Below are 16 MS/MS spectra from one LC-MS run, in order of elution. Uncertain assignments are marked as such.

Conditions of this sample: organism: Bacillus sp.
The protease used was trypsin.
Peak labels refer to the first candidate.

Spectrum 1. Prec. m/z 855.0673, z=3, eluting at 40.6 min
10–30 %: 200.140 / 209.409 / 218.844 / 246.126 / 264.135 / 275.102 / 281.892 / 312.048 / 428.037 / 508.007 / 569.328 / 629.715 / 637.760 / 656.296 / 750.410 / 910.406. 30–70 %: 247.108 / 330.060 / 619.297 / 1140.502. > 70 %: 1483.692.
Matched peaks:
mz,ion
619.297,y5
910.406,y7
1140.502,y9
1483.692,y12
275.102,b2-NH3
264.135,a2
200.140,internal AK
Match: QYSANSTEAKPVFTEYQYSGHR
Confidence: low
Competing matches: none
Precursor neutral mass: 2562.180 Da

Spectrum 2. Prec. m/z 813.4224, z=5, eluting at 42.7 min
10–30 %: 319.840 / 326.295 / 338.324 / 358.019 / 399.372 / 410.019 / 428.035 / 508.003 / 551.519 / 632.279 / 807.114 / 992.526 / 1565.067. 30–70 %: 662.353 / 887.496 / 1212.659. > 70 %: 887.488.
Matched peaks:
mz,ion
662.353,y6
887.496,y8
1212.659,y11
992.526,b9
Match: KHSKPTQANPQGGISNQEAPIHVSNVMPLDPKTGEVTR
Confidence: low
Competing matches: none
Precursor neutral mass: 4062.076 Da

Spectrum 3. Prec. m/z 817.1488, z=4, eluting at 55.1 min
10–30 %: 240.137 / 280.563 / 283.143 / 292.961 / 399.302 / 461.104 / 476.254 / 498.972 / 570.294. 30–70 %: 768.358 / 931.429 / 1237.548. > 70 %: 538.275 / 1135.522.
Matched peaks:
mz,ion
538.275,y4
768.358,y6
931.429,y7
1135.522,y9
Match: EAGHTAAFIHTKENVFYLTGFYTEPHER
Confidence: low
Competing matches: none
Precursor neutral mass: 3264.566 Da

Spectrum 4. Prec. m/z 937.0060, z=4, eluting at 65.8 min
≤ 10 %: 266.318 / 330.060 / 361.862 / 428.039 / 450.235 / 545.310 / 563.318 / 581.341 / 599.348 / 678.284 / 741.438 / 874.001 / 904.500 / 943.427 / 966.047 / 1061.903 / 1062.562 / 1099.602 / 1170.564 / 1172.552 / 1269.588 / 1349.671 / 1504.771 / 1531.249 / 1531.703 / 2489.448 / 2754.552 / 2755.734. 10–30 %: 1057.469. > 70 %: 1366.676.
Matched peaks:
mz,ion
943.427,y7
1057.469,y8
1170.564,y9
1366.676,y11
450.235,b4
563.318,b5
545.310,b5-H2O
Match: YGTKLTITHFVSRAAVLALQAHPVLNSFYQNER
Confidence: low
Competing matches: none
Precursor neutral mass: 3743.995 Da

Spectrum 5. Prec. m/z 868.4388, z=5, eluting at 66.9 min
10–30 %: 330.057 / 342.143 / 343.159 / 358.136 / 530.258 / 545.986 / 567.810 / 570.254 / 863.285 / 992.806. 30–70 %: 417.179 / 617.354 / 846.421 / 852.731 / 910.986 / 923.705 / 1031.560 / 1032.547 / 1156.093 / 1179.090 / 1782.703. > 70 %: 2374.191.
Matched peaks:
mz,ion
617.354,y5
846.421,y7
417.179,b4
530.258,b5
1031.560,b9
342.143,b3-H2O
358.136,internal NDQ
Match: DPFGIKPLYYTTINDQVYFASERKSLM(ox)VAQNDIEIDK
Confidence: low
Competing matches: none
Precursor neutral mass: 4337.158 Da

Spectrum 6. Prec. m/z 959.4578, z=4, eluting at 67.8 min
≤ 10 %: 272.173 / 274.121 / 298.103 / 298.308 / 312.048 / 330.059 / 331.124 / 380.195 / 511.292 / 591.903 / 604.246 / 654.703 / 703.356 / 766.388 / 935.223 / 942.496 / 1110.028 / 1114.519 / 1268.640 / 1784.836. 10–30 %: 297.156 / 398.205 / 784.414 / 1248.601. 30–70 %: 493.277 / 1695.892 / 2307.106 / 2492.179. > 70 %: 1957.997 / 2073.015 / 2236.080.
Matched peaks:
mz,ion
703.356,y5
1695.892,y13
1957.997,y15
2073.015,y16
2236.080,y17
2307.106,y18
297.156,b4
398.205,b5
511.292,b6
784.414,b8
1114.519,b11
1110.028,y17-NH3²⁺
380.195,b5-H2O
493.277,b6-H2O
766.388,b8-H2O
274.121,internal IC(cam)
331.124,internal SQD
Match: AGPATIC(cam)ISQDVEGEAYDFDESFFVKRVHYIDR
Confidence: high
Competing matches: none
Monoisotopic mass: 3833.7995 Da | Mass error: +0.7 ppm | Explained intensity: 76% | Backbone bonds with an ion: 11 of 32 | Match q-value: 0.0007 | Precursor neutral mass: 3833.802 Da

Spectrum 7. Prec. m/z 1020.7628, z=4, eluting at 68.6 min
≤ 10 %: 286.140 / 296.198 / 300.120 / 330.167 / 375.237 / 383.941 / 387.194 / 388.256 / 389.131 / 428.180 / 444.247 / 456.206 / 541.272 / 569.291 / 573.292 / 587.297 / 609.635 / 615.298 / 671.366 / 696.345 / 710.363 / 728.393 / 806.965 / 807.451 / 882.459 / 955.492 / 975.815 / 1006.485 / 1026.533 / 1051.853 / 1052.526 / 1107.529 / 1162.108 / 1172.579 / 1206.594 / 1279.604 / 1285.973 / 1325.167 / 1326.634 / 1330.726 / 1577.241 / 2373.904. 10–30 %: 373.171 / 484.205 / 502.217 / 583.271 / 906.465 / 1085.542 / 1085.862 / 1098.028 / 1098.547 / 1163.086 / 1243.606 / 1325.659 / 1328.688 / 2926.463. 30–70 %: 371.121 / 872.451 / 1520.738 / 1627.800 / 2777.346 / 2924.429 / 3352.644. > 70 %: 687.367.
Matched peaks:
mz,ion
388.256,y3
687.367,y6
872.451,y8
806.965,y15²⁺
1098.028,y20²⁺
1162.108,y21²⁺
1243.606,y22²⁺
1325.167,y23²⁺
2777.346,y25
2924.429,y26
3352.644,y30
615.298,b6
728.393,b7
573.292,y5-NH3
710.363,b7-H2O
286.140,internal GDL
300.120,internal PSD
330.167,internal IES
373.171,internal SGDL
389.131,internal ESGD
428.180,internal QPSD
1325.659,y23²⁺ M+1
Match: LIESGDLVTLDFGAYYKGYC(cam)SDITRTVAVGQPSDQLK
Confidence: high
Competing matches: none
Monoisotopic mass: 4079.0198 Da | Mass error: +0.6 ppm | Explained intensity: 48% | Backbone bonds with an ion: 12 of 36 | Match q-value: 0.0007 | Precursor neutral mass: 4079.022 Da

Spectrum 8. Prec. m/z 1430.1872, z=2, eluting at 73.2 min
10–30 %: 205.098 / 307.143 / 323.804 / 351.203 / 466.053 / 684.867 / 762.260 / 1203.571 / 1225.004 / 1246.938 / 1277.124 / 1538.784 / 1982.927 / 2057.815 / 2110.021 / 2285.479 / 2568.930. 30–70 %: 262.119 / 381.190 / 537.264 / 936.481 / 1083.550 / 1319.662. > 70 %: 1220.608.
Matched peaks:
mz,ion
351.203,y3
537.264,y5
936.481,y9
1083.550,y10
1220.608,y11
205.098,b2
262.119,b3
1203.571,y11-NH3
Match: GFGFIEVEGQDDVFVHFSAIQGEGFK
Confidence: high
Competing matches: none
Monoisotopic mass: 2858.3552 Da | Mass error: +1.6 ppm | Explained intensity: 48% | Backbone bonds with an ion: 7 of 25 | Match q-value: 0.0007 | Precursor neutral mass: 2858.360 Da

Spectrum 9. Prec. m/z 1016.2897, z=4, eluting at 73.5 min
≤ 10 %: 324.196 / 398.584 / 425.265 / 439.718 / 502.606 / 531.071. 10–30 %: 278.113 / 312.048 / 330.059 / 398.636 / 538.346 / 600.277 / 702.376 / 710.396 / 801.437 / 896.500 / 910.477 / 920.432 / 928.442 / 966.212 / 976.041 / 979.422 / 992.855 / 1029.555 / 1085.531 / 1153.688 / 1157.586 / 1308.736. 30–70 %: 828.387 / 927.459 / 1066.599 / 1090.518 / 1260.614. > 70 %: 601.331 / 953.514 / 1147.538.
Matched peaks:
mz,ion
425.265,y3
538.346,y4
710.396,y6
896.500,y8
953.514,y9
1066.599,y10
1308.736,y12
976.041,y18²⁺
600.277,b5
828.387,b7
927.459,b8
1090.518,b9
1147.538,b10
1260.614,b11
278.113,internal YN
Match: AIYHDVEVYGIYNGYAGLISGKIEKLELGSVGDIIHR
Confidence: high
Competing matches: none
Monoisotopic mass: 4061.1262 Da | Mass error: +0.9 ppm | Explained intensity: 61% | Backbone bonds with an ion: 14 of 36 | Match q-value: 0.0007 | Precursor neutral mass: 4061.130 Da

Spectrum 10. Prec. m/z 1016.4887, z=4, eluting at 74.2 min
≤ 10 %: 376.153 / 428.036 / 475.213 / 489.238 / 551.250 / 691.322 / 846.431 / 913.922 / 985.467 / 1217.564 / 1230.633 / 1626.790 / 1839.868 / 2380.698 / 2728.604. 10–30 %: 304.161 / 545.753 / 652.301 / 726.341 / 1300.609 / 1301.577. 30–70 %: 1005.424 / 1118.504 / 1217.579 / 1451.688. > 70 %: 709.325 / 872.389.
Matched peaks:
mz,ion
304.161,y2
489.238,y4
652.301,y5
709.325,y6
872.389,y7
985.467,y8
1626.790,y14
1839.868,y17
551.250,b5
1005.424,b9
1118.504,b10
1217.579,b11
1451.688,b13
726.341,b13²⁺
913.922,b16²⁺
691.322,y6-H2O
376.153,internal PDY
Match: HGDQIHEMGIVYAPDYVINAGGVINVADELYGYNAER
Confidence: high
Competing matches: none
Monoisotopic mass: 4061.9218 Da | Mass error: +1.0 ppm | Explained intensity: 82% | Backbone bonds with an ion: 14 of 36 | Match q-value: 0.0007 | Precursor neutral mass: 4061.926 Da

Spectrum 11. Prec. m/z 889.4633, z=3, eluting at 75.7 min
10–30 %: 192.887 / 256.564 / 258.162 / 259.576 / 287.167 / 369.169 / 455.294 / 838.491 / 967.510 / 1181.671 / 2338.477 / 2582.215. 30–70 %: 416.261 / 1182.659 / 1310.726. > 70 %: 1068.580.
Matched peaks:
mz,ion
416.261,y3
838.491,y7
1068.580,y9
1181.671,y10
Match: NSQDGISLIQTAEGALTETHAILQR
Confidence: low
Competing matches: none
Precursor neutral mass: 2665.368 Da

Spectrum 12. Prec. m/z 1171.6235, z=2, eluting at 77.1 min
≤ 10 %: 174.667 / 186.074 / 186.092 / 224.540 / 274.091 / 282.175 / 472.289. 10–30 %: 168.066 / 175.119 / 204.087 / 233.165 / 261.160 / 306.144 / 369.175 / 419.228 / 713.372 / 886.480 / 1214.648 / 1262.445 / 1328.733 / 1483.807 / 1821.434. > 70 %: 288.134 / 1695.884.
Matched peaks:
mz,ion
175.119,y1
886.480,y9
1214.648,y12
1483.807,y15
1695.884,y17
306.144,b3
419.228,b4
288.134,b3-H2O
233.165,internal FI-CO
261.160,internal FI
369.175,internal PDGV
Match: GTFIIDPDGVIQTVEINAGGIGR
Confidence: high
Competing matches: none
Monoisotopic mass: 2341.2278 Da | Mass error: +2.0 ppm | Explained intensity: 71% | Backbone bonds with an ion: 7 of 22 | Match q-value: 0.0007 | Precursor neutral mass: 2341.232 Da

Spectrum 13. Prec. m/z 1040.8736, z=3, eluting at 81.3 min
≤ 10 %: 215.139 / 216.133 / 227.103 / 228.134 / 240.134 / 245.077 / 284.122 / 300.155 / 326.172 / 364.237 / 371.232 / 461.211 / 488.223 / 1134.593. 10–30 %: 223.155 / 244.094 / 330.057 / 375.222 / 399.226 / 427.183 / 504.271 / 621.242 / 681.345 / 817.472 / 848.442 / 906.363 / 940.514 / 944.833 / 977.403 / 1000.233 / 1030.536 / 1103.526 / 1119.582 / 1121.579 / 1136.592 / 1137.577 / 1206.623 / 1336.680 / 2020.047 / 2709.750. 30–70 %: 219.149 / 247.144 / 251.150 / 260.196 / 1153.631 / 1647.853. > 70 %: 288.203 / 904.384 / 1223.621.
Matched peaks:
mz,ion
260.196,y2
375.222,y3
504.271,y4
817.472,y7
1136.592,y10
1223.621,y11
1336.680,y12
247.144,b2
1153.631,b12
1647.853,b16
940.514,b18-H2O²⁺
219.149,a2
223.155,internal LH-CO
245.077,internal ED
251.150,internal LH
364.237,internal LHL
Match: FVLSAGHGSALLYSMLHLSGFDLSIEDLK
Confidence: high
Competing matches: none
Monoisotopic mass: 3119.6002 Da | Mass error: -0.4 ppm | Explained intensity: 49% | Backbone bonds with an ion: 10 of 28 | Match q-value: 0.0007 | Precursor neutral mass: 3119.599 Da

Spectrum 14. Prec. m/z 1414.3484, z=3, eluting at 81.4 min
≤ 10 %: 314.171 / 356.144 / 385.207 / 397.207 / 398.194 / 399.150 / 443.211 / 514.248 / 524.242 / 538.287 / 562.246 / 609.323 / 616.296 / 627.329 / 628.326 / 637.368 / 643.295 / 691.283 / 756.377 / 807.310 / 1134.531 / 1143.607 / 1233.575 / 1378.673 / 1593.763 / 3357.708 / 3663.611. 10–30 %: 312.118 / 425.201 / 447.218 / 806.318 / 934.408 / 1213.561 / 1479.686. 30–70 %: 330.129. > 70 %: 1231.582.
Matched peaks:
mz,ion
447.218,y4
562.246,y5
691.283,y6
806.318,y7
934.408,y8
524.242,y9²⁺
1134.531,y10
1231.582,y11
616.296,y11²⁺
1378.673,y12
1479.686,y13
330.129,b3
443.211,b4
627.329,b6
756.377,b7
1213.561,y11-H2O
312.118,b3-H2O
425.201,b4-H2O
538.287,b5-H2O
609.323,b6-H2O
314.171,internal EAL
385.207,internal LAEA
Match: EEALLAEASEVLGSSSNTFSVLNNADITFPSIKDEDGNEK
Confidence: high
Competing matches: none
Monoisotopic mass: 4240.0183 Da | Mass error: +1.2 ppm | Explained intensity: 83% | Backbone bonds with an ion: 14 of 39 | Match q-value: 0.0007 | Precursor neutral mass: 4240.023 Da

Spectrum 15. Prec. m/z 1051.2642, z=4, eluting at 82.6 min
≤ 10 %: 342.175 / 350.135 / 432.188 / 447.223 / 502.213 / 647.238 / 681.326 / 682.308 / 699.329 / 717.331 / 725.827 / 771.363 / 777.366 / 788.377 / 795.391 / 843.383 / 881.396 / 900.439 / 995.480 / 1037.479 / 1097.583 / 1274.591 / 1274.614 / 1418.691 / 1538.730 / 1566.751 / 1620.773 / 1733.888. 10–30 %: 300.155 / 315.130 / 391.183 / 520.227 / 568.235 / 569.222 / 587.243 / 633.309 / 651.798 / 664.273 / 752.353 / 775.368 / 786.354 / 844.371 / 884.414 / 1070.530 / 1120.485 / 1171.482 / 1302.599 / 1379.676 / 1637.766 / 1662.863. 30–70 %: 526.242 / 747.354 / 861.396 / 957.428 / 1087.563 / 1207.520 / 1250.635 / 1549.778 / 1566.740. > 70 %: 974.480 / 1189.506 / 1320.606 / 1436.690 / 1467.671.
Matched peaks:
mz,ion
391.183,y3
520.227,y4
633.309,y5
747.354,y6
861.396,y7
974.480,y8
1087.563,y9
1250.635,y10
1379.676,y11
1436.690,y12
1549.778,y13
1662.863,y14
1733.888,y15
526.242,b4
786.354,b6
843.383,b7
957.428,b8
1120.485,b9
1207.520,b10
1320.606,b11
1467.671,b12
1566.740,b13
1637.766,b14
502.213,y4-H2O
844.371,y7-NH3
1070.530,y9-NH3
1418.691,y12-H2O
1274.614,y23-NH3²⁺
1189.506,b10-H2O
1302.599,b11-H2O
651.798,b11-H2O²⁺
725.827,b12-NH3²⁺
775.368,b13-NH3²⁺
300.155,internal VAE
315.130,internal NEA
342.175,internal LNN
350.135,internal GEY
432.188,internal PYGN
447.223,internal FVAE
Match: HQPYPYGNYSIFVAEVASTTNEALLGEYLLNNLEDEK
Confidence: very high
Competing matches: none
Monoisotopic mass: 4201.0168 Da | Mass error: +2.6 ppm | Explained intensity: 84% | Backbone bonds with an ion: 23 of 36 | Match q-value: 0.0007 | Precursor neutral mass: 4201.028 Da

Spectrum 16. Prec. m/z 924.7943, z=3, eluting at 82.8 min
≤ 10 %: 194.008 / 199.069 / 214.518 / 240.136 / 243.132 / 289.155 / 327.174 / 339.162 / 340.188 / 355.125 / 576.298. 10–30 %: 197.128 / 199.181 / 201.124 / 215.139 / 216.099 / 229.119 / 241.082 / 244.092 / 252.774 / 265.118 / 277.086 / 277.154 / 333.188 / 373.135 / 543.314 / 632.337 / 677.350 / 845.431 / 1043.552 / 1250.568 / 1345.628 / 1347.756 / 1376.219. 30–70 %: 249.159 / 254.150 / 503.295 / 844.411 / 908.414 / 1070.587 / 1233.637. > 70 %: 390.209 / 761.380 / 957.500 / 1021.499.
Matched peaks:
mz,ion
333.188,y3
390.209,y4
503.295,y5
632.337,y6
761.380,y7
908.414,y8
1021.499,y9
677.350,b6
844.411,y8-CH4SO
957.500,y9-CH4SO
1070.587,y10-CH4SO
254.150,b3-H2O
1345.628,b12-NH3
201.124,internal VT
215.139,internal IE-CO
216.099,internal GGT
243.132,internal IE
244.092,internal EN
249.159,internal YI-CO
265.118,internal TY
277.086,internal M(ox)E
277.154,internal YI
355.125,internal EEN-H2O
373.135,internal EEN
Match: AVTYIEENEEAIIYLIM(ox)EELGGTR
Confidence: low
Competing matches: AVTYIEENEEAIIYLIM(ox)EEIGGTR, low
These differ only by I and L, which have the same mass.
Precursor neutral mass: 2771.361 Da